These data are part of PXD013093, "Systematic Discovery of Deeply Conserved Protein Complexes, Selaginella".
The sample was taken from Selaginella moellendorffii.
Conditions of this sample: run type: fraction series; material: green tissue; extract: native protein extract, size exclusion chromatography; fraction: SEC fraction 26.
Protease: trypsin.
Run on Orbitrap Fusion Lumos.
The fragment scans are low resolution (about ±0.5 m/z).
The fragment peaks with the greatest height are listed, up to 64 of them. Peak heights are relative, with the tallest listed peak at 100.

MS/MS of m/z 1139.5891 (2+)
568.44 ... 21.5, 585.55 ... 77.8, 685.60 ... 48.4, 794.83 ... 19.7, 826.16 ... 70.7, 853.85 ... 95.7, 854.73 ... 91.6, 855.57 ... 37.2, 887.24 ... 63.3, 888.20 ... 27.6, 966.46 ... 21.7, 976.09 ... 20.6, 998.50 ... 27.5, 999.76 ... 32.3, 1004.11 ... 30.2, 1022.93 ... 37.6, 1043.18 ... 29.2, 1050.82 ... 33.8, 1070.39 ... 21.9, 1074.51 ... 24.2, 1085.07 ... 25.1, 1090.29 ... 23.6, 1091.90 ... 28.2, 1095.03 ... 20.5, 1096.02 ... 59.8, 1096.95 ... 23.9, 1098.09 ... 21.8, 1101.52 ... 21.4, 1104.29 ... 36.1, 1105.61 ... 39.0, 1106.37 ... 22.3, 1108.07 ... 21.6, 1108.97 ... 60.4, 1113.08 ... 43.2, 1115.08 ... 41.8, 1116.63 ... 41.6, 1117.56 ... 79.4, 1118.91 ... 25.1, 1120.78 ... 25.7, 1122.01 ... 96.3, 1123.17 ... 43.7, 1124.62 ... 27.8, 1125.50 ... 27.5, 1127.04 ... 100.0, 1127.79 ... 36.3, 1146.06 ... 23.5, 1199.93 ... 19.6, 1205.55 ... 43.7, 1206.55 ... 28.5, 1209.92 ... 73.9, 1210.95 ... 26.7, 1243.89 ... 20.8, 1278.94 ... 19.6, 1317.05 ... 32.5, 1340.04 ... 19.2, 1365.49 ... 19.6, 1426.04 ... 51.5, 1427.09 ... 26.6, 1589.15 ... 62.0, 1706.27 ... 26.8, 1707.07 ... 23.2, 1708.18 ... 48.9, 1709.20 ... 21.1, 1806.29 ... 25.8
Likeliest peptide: AYLQTLYSEGPGNAKPDNVLK [90%]
Formula: C102H160N26O33
Theoretical neutral mass: 2277.1641 Da
Mass error: -0.2 ppm
Intensity explained: 21%
Cleavages seen: 8 of 20
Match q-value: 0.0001
Protein: Phosphoribulokinase/uridine kinase domain-containing protein (SELMODRAFT_97903, D8RPL1)
Organism: Selaginella moellendorffii
Fragment ions:
* 853.85 = b7
* 1209.92 = y12
* 1589.15 = y15
* 1426.04 = y14
* 685.60 = y6
* 1022.93 = y19(2+)
* 1104.29 = y20(2+)
* 1210.95 = y12 isotope
* 1427.09 = y14 isotope
* 1806.29 = b17
* 966.46 = y18(2+)